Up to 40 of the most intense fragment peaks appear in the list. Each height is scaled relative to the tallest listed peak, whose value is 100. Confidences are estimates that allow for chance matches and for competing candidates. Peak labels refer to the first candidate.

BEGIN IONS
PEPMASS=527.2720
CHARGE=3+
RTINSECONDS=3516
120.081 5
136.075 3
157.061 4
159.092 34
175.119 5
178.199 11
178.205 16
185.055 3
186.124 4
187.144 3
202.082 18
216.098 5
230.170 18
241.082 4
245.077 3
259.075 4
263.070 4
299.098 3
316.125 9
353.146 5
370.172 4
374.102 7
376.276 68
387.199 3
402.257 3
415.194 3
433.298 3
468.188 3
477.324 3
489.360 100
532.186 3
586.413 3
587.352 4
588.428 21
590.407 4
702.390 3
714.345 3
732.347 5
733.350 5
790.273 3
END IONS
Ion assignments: y1+ +K[+229.1629] (376.28), y2+ +L (489.36), y3+ +V (588.43), b2+ +SN (202.08), b3+ +N (316.13), b4+ +V (415.19), b2-NH3+ (185.06), b3-NH3+ (299.10), a4+ (387.20), internal-M[+15.9949]D (263.07), imm. W (159.09), intact tag (230.17)
Peptide call: SNNVEM[+15.9949]DWVLK[+229.1629]
Conf.: 95%
Modified residues: oxidation on M6 and a TMT 6/10/11-plex tag on K11; Theoretical neutral mass: 1578.7915 Da; Cleavages seen: 6 of 10; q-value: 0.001; Order not shown by the fragments: S1-N2, E5-W8

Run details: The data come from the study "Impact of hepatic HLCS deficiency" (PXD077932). Origin (species): Mus musculus. Sample conditions: run type: fraction series; material: liver; genotype: Hlcs floxed; time: 24 h fasted; tmt mix: eGFP-injected control and iCre-injected Hlcs liver knockout; fraction: 20. Enzyme used for proteolysis: trypsin. The mass spectrometer used was Orbitrap Fusion Lumos, with HCD as the fragmentation method.